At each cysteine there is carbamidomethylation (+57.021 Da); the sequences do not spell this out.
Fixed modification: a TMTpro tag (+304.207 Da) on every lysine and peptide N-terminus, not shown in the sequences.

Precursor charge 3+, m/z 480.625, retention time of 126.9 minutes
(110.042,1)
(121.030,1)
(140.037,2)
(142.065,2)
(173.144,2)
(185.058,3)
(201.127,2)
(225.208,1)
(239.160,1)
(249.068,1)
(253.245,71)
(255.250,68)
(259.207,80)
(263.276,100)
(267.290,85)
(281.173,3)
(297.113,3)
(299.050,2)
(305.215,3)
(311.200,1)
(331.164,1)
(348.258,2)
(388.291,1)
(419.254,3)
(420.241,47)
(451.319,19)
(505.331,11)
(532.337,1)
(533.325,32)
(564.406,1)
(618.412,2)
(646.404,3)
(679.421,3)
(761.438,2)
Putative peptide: DLIDDLK
Reliability: weak
Not ruled out: DLLDDLK [weak]
Observed mass: 1438.853 Da
Annotated peaks (best match): y1 +K 451.32, y2 +L 564.41, y3 +D 679.42, b1 +D 420.24, b2 +L 533.33, b3 +I 646.40, b4 +D 761.44, a2 505.33, a3 618.41, intact tag 305.22

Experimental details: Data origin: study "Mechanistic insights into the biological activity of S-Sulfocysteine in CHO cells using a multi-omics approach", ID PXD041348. Sample source (organism): Cricetulus griseus. Conditions of this sample: run type: fraction series; strain: CHO-K1 GS; material: cells; extract: tryptic peptides, high pH reversed-phase fraction; fraction: fraction 2. The proteins underwent trypsin digestion. Tandem mass spectra were obtained on timsTOF Pro.